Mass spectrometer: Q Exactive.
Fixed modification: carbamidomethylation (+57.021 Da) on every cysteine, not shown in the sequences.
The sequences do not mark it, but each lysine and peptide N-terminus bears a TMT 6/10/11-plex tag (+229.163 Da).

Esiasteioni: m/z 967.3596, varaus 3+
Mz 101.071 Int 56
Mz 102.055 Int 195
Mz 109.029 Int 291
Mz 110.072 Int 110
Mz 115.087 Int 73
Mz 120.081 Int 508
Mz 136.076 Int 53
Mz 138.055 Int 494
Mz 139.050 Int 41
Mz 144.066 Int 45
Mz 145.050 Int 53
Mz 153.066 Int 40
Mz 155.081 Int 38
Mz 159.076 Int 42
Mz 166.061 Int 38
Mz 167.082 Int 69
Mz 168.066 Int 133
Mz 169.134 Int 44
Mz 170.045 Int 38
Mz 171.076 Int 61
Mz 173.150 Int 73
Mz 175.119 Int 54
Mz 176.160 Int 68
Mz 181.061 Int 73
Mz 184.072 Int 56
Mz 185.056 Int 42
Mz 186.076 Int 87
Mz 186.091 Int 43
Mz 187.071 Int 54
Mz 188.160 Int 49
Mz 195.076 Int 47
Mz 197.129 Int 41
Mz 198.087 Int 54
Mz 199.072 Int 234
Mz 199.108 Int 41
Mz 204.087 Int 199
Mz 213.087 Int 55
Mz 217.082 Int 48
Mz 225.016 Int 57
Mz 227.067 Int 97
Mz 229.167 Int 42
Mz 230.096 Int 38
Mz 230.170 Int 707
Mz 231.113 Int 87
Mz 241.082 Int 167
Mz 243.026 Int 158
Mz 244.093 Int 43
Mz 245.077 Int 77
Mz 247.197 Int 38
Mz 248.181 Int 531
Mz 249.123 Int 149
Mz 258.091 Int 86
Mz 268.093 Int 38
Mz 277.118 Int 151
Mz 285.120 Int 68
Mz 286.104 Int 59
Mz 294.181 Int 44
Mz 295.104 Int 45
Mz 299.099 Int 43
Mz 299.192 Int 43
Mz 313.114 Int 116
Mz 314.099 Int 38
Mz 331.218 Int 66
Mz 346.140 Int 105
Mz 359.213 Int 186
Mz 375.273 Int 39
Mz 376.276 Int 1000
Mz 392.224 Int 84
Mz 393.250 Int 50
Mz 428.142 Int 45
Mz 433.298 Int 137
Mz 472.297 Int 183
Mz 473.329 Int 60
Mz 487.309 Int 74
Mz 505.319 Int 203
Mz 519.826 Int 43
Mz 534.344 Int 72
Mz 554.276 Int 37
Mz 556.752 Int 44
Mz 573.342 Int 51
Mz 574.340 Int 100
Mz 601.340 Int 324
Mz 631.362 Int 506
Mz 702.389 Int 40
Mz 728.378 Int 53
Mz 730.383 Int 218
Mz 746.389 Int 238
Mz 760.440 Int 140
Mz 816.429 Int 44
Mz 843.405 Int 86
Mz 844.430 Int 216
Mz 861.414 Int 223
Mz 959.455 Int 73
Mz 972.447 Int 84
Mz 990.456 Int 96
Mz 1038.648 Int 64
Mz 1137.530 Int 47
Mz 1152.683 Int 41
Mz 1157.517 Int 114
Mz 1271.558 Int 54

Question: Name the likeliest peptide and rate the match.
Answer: ELEENDS[Phospho]ENS[Phospho]EFEDDGS[Phospho]EK (secure)

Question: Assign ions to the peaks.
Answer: imm E at 102.055, imm F at 120.081, whole tag at 230.170, a1 at 331.218, b1 at 359.213, y1 at 376.276, b2 at 472.297, y2-H2O at 487.309, y2 at 505.319, a3 at 573.342, y3-H3PO4 at 574.340, b3 at 601.340, y4-H3PO4 at 631.362, a4 at 702.389, b4 at 730.383, y5-H3PO4 at 746.389, a5 at 816.429, b5 at 844.430, y6-H3PO4 at 861.414, b6 at 959.455, y7-H3PO4 at 990.456, y8-H3PO4 at 1137.530, b8-H3PO4 at 1157.517, b9-H3PO4 at 1271.558